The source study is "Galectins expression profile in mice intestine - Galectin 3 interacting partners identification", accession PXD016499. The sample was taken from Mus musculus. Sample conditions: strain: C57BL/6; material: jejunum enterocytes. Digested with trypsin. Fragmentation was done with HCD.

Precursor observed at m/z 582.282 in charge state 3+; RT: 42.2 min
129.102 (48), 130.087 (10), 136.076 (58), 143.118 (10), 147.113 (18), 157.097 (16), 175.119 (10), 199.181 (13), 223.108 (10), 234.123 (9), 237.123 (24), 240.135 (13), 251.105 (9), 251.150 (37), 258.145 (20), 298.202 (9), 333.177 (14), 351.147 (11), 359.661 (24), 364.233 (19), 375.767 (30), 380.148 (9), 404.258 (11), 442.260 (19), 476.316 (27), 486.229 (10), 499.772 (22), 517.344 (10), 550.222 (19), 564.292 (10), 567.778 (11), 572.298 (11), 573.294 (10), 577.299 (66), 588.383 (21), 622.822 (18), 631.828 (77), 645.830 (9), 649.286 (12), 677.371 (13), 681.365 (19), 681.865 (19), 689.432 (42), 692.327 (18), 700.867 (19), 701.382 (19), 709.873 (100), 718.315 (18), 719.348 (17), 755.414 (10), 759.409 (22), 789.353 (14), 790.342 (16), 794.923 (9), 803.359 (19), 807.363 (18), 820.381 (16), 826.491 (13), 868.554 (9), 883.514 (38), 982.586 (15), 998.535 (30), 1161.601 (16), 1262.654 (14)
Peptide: LHLQGQTM(ox)QDPFGEK
Posterior probability: 99%
Mods: oxidation on M8
Formula: C75H117N21O25S
Intensity explained: 24%
Bond coverage: 8 of 14
Taxon: Mus musculus
Fragment ions: 577.299 is y5 | 129.102 is y1-H2O | 251.150 is b2 | 258.145 is y2-H2O | 803.359 is y7-NH3 | 364.233 is b3 | 807.363 is y14-H2O^2+ | 147.113 is y1 | 692.327 is y6 | 820.381 is y7 | 333.177 is y3 | 677.371 is b6 | 130.087 is y1-NH3